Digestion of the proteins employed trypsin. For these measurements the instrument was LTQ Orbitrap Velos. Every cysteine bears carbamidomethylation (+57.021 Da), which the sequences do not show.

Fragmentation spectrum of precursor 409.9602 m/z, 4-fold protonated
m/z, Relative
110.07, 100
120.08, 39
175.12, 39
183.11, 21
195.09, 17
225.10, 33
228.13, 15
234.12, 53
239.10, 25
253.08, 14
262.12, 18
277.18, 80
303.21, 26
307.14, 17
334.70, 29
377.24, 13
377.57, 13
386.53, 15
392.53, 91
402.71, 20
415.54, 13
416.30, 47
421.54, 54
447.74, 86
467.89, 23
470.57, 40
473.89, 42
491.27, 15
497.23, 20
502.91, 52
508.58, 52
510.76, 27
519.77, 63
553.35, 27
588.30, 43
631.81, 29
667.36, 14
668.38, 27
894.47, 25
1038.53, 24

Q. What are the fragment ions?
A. {"y1+": 175.12, "y2+": 303.21, "y3+": 416.30, "y4+": 553.35, "y4++": 277.18, "y5+": 668.38, "y5++": 334.70, "y7+": 894.47, "y7++": 447.74, "y9+": 1038.53, "y9++": 519.77, "y10++": 588.30, "y10+++": 392.53, "y11++": 631.81, "y11+++": 421.54, "y12+++": 470.57, "y13+++": 508.58, "b2+": 228.13, "y9-H2O++": 510.76, "int HG": 195.09, "int SH": 225.10, "int NF-CO": 234.12, "int NF": 262.12, "immonium H": 110.07, "immonium F": 120.08}

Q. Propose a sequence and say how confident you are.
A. LNFSHGSPEDHLKR (confidence 0.99)

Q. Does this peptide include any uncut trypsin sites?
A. missed=1; after K13.

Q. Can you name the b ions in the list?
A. b2.